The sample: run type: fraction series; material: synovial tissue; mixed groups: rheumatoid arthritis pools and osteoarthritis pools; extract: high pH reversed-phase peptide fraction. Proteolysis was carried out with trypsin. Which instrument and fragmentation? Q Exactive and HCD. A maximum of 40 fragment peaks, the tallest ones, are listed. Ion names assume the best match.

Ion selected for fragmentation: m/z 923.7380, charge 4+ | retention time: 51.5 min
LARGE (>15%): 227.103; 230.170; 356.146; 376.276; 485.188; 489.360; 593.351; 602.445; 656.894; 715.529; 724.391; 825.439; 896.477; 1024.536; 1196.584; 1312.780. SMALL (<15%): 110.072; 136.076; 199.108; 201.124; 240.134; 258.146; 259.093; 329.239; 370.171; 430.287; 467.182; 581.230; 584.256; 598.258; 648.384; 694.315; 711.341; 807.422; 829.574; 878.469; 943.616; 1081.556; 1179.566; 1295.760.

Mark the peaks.
1196.584 b9, 489.360 y2, 376.276 y1, 602.445 y3, 485.188 int PEEE, 1312.780 y10, 656.894 y10++, 356.146 int PEE, 825.439 b5, 227.103 int PE, 1024.536 b7, 724.391 b4, 896.477 b6, 230.170 cleaved tag, 593.351 b3, 715.529 y4, 584.256 int PEEEV, 807.422 b5-H2O, 259.093 int EE, 430.287 b2, 943.616 y6, 1081.556 b8, 829.574 y5, 598.258 int PGSQNN, 329.239 b1, 240.134 int GTV-H2O, 199.108 int PE-CO, 370.171 int PGSQ, 136.076 immonium Y, 648.384 y10-NH3++, 258.146 int GTV, 1295.760 y10-NH3, 201.124 int TV, 1179.566 b9-NH3, 878.469 b6-H2O

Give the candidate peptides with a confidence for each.
1. [TMT6plex]-VTYMTAQGDPEEEVIGTVMVPGSQNNLLLK[TMT6plex]: 99%

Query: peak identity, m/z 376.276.
Identity of m/z 376.276: y1 - the last residue (K), charge 1+.

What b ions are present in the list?
b1, b2, b3, b4, b5, b6, b7, b8 and b9.

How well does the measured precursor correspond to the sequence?
theoretical_mz=923.7386; error=-0.7 ppm.

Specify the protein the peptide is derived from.
Collagen alpha-1(XIV) chain (COL14A1, Q05707), residues 767 to 796.